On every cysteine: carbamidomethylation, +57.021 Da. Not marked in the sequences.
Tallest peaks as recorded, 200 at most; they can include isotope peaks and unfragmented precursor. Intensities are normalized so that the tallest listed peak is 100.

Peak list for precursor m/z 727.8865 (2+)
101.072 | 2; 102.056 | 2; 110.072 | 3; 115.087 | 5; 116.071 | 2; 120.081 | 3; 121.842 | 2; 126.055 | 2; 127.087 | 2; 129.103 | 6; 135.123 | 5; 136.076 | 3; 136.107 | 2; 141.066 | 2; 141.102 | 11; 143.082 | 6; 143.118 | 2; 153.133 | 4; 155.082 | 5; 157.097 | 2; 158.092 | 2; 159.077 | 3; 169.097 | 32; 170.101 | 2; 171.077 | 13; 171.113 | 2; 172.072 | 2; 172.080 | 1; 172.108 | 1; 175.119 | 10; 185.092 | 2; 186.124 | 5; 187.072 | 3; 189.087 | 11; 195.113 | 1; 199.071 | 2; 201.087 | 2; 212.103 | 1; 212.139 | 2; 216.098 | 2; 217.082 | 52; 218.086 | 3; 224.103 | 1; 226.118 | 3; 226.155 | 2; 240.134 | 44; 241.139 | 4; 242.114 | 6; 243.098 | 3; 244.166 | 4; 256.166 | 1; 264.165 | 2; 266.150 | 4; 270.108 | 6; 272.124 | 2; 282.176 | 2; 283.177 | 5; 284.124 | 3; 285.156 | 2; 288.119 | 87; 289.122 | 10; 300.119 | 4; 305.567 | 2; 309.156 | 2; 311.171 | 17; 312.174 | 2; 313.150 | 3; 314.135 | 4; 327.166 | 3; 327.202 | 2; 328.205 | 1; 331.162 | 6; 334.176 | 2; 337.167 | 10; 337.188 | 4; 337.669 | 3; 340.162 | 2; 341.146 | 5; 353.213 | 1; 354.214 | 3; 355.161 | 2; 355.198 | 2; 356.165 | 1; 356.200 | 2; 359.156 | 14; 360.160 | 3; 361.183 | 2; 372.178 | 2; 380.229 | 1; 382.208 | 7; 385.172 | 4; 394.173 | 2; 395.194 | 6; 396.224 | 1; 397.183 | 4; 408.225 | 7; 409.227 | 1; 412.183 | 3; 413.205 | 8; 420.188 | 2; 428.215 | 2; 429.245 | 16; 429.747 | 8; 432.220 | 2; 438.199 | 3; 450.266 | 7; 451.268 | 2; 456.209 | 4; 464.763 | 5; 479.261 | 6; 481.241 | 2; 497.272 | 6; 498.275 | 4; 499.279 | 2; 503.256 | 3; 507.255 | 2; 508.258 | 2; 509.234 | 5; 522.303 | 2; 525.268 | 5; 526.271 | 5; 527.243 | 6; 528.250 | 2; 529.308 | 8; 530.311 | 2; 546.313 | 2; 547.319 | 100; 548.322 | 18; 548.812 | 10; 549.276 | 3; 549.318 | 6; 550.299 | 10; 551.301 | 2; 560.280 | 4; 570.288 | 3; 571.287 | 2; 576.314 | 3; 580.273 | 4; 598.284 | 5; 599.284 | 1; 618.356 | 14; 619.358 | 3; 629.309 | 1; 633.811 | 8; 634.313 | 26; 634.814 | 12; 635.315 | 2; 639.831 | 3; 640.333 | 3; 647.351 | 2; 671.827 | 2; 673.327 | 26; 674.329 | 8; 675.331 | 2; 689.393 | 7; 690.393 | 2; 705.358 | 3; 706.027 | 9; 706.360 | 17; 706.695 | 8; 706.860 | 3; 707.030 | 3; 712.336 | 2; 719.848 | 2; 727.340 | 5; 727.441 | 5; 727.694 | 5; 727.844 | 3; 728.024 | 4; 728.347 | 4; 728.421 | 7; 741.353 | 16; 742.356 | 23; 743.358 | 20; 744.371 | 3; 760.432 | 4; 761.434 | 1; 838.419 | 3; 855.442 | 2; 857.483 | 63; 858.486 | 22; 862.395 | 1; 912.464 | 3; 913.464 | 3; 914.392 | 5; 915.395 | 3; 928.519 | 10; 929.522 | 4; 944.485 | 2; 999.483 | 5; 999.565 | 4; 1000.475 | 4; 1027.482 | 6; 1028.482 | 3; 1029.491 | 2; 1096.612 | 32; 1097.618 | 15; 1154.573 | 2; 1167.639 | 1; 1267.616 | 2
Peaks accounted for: 102.056 (Imm-E) | 115.087 (int AA-CO) | 135.123 (y(1)-H2O) | 136.107 (y(1)-NH3) | 141.102 (int AP-CO) | 143.082 (int AA) | 153.133 (y(1)) | 169.097 (int AP) | 170.101 (int AP iso1) | 189.087 (a(2)) | 195.113 (int PP) | 199.071 (b(2)-H2O) | 201.087 (int EA) | 217.082 (b(2)) | 218.086 (b(2) iso1) | 240.134 (int AAP) | 241.139 (int AAP iso1) | 264.165 (y(2)-H2O) | 266.150 (int APP) | 270.108 (b(3)-H2O) | 272.124 (int EAA) | 282.176 (y(2)) | 288.119 (b(3)) | 289.122 (b(3) iso1) | 311.171 (int AAPA) | 312.174 (int AAPA iso1) | 331.162 (a(4)) | 337.188 (int PAAP) | 341.146 (b(4)-H2O) | 353.213 (y(3)) | 359.156 (b(4)) | 360.160 (b(4) iso1) | 395.194 (int PPAE) | 408.225 (int PAAPA) | 409.227 (int PAAPA iso1) | 428.215 (a(5)) | 429.245 (y(9)(2+)) | 429.747 (y(9)(2+) iso1) | 438.199 (b(5)-H2O) | 450.266 (y(4)) | 451.268 (y(4) iso1) | 456.209 (b(5)) | 464.763 (y(10)(2+)) | 479.261 (int PAAPAA) | 509.234 (b(6)-H2O) | 527.243 (b(6)) | 528.250 (b(6) iso1) | 529.308 (y(5)-H2O) | 530.311 (y(5)-H2O iso1) | 547.319 (y(5)) | 548.322 (y(5) iso1) | 548.812 (y(12)(2+)) | 549.318 (y(12)(2+) iso1) | 570.288 (a(7)) | 580.273 (b(7)-H2O) | 598.284 (b(7)) | 599.284 (b(7) iso1) | 618.356 (y(6)) | 619.358 (y(6) iso1) | 689.393 (y(7)) | 690.393 (y(7) iso1) | 760.432 (y(8)) | 761.434 (y(8) iso1) | 857.483 (y(9)) | 858.486 (y(9) iso1) | 928.519 (y(10)) | 929.522 (y(10) iso1) | 999.565 (y(11)) | 1096.612 (y(12)) | 1097.618 (y(12) iso1) | 1167.639 (y(13))
Peptide: SEAAPAAPAAAPPAEK[+6.0201]
Confidence: high
Molecular formula: C57[13C]6H101N17O22; Calculated mass: 1453.7508 Da; Share of listed intensity explained: 59%; Protein match: Histone H1.2 (H1-2, P15864); Protein positions: 2-17; Order not shown by the fragments: S1-E2

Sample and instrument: Source organism: Mus musculus. Sample conditions: treatment: pulsed SILAC heavy lysine diet. Protein cleavage by trypsin. Acquired with HCD fragmentation.